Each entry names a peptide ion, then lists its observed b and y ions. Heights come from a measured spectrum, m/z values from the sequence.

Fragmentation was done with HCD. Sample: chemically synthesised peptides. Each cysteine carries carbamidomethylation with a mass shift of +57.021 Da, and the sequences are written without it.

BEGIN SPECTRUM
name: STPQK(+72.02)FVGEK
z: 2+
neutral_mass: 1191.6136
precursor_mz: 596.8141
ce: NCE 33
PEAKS
• 1004.541; 4360 "y8"
• 917.473; 133 "b8"
• 907.488; 1647 "y7"
• 860.451; 120 "b7"
• 779.430; 2749 "y6"
• 761.383; 69 "b6"
• 579.314; 1457 "y5"
• 553.298; 121 "y9++"
• 502.774; 9999 "y8++"
• 454.248; 179 "y7++"
• 432.245; 866 "y4"
• 414.198; 42 "b4"
• 390.219; 33 "y6++"
• 333.177; 1758 "y3"
• 286.140; 63 "b3"
• 276.155; 240 "y2"
• 189.087; 1384 "b2"
• 147.113; 1423 "y1"
END SPECTRUM

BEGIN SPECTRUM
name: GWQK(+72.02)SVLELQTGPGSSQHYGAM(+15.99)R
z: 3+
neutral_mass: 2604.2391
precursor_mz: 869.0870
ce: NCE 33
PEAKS
• 1605.744; 1380 "y15"
• 1492.660; 2544 "y14"
• 1364.601; 4172 "y13"
• 1263.553; 5097 "y12"
• 1206.532; 5200 "y11"
• 1142.553; 5190 "b21++"
• 1117.547; 1212 "y20++"
• 1017.489; 2580 "y19++"
• 973.973; 2228 "y18++"
• 924.439; 2256 "y17++"
• 878.394; 1902 "y7"
• 867.897; 2106 "y16++"
• 803.376; 2293 "y15++"
• 750.335; 2915 "y6"
• 682.804; 4287 "y13++"
• 632.280; 4772 "y12++"
• 613.276; 3449 "y5"
• 603.770; 3818 "y11++"
• 572.283; 4028 "b4"
• 450.213; 4895 "y4"
• 372.167; 4382 "b3"
• 330.161; 1454 "b5++"
• 244.108; 9999 "b2"
• 175.119; 6991 "y1"
END SPECTRUM

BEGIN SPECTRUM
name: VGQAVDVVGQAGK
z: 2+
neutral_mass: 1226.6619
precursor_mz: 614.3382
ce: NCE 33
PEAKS
• 1128.601; 2042 "y12"
• 1071.579; 287 "y11"
• 953.505; 82 "b10"
• 943.521; 6493 "y10"
• 872.484; 7255 "y9"
• 773.415; 9999 "y8"
• 768.425; 126 "b8"
• 669.357; 806 "b7"
• 658.388; 2873 "y7"
• 570.288; 1313 "b6"
• 564.804; 140 "y12++"
• 559.320; 4751 "y6"
• 536.293; 72 "y11++"
• 472.264; 41 "y10++"
• 460.251; 6049 "y5"
• 455.261; 693 "b5"
• 403.230; 826 "y4"
• 387.211; 44 "y8++"
• 356.193; 4221 "b4"
• 285.156; 5732 "b3"
• 275.171; 2162 "y3"
• 204.134; 1148 "y2"
• 157.097; 1148 "b2"
• 147.113; 694 "y1"
END SPECTRUM

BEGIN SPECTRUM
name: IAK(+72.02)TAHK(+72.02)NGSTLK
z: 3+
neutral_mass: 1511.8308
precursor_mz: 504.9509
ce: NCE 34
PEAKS
• 1253.648; 785 "b11"
• 1128.601; 3667 "y10"
• 1027.553; 3005 "y9"
• 956.516; 4050 "y8"
• 819.457; 4775 "y7"
• 700.381; 9999 "y12++"
• 664.862; 6669 "y11++"
• 619.341; 3432 "y6"
• 564.804; 3657 "y10++"
• 514.280; 1734 "y9++"
• 504.777; 911 "b8++"
• 478.762; 3718 "y8++"
• 448.277; 556 "y4"
• 385.245; 1055 "b3"
• 361.245; 987 "y3"
• 260.197; 2138 "y2"
• 185.128; 2325 "b2"
• 147.113; 4731 "y1"
END SPECTRUM

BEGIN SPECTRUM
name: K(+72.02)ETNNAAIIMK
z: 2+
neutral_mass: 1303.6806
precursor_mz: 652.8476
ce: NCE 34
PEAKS
• 1104.572; 3728 "y10"
• 975.529; 9999 "y9"
• 914.458; 548 "b8"
• 874.482; 2319 "y8"
• 801.374; 1117 "b7"
• 760.439; 2026 "y7"
• 730.337; 821 "b6"
• 659.299; 668 "b5"
• 646.396; 2084 "y6"
• 575.359; 1898 "y5"
• 504.321; 2497 "y4"
• 431.214; 3071 "b3"
• 391.237; 5673 "y3"
• 365.672; 507 "b6++"
• 330.166; 5058 "b2"
• 278.153; 7651 "y2"
• 147.113; 4951 "y1"
END SPECTRUM